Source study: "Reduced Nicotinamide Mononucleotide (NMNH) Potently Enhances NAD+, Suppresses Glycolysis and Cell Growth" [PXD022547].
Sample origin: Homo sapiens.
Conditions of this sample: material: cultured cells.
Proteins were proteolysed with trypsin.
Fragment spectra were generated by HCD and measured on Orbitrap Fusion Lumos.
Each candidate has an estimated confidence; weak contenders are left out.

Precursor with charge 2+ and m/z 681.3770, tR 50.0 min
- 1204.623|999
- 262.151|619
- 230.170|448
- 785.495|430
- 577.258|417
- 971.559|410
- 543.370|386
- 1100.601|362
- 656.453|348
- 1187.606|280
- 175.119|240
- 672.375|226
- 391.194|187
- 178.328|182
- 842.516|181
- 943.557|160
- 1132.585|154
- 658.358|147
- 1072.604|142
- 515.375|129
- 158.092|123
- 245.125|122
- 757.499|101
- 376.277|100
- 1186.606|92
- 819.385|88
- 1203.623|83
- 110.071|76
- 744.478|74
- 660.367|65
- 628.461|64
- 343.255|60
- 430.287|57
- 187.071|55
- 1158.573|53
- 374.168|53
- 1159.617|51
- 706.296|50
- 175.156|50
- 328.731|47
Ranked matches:
1. (tmt)-K(lac)LLEGEESR [75%]
Measured neutral mass: 1360.739 Da
Peak annotations: 158.09 is y1-NH3, 175.12 is y1, 187.07 is internal-EG, 230.17 is cleaved tag, 245.13 is y2-NH3, 262.15 is y2, 374.17 is y3-NH3, 391.19 is y3, 430.29 is b1, 515.38 is a2, 543.37 is b2, 577.26 is y5, 628.46 is a3, 656.45 is b3, 672.38 is p-H2O(2+), 706.30 is y6, 757.50 is a4, 785.50 is b4, 819.39 is y7, 842.52 is b5, 971.56 is b6, 1072.60 is a7, 1100.60 is b7